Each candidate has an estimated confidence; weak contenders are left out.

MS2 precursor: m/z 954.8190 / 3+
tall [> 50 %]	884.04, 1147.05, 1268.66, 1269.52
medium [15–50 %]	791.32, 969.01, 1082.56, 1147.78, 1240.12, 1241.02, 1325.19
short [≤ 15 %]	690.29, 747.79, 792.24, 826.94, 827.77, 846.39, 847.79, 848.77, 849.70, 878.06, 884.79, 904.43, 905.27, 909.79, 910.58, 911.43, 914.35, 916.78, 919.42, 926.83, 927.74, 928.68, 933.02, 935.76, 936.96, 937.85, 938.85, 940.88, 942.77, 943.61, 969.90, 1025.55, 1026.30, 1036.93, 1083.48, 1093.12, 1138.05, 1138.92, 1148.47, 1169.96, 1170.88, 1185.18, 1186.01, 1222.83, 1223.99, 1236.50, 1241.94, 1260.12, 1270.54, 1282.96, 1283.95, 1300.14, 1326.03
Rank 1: DVIGWENIELISDRPFETM[Oxidation]LAELR
Chance of being right: 98%
Mods: oxidation on M19
Chemical formula: C127H200N32O41S
Monoisotopic mass: 2861.4269 Da
Explained intensity: 19%
Backbone bonds with an ion: 5 of 23
From protein: dihydropyrimidine dehydrogenase (NADP(+)) (SELMODRAFT_80950, D8QYS2)
Position in protein: 107-130
Measured neutral mass: 2861.435 Da
Order taken from the database: D1-G4, E6-E9, S12-R24
Labelled peaks:
ion	m/z
y13^2+	791.32
y14^2+	847.79
y15^2+	904.43
y19^2+	1147.05
y20^2+	1240.12

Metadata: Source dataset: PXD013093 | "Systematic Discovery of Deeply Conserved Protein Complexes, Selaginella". Organism of origin: Selaginella moellendorffii. Sample conditions: run type: fraction series; material: green tissue; extract: native protein extract, size exclusion chromatography; fraction: SEC fraction 23. The proteins underwent trypsin digestion. Spectrometer: Orbitrap Fusion Lumos. Fragment m/z values are accurate only to about 0.5.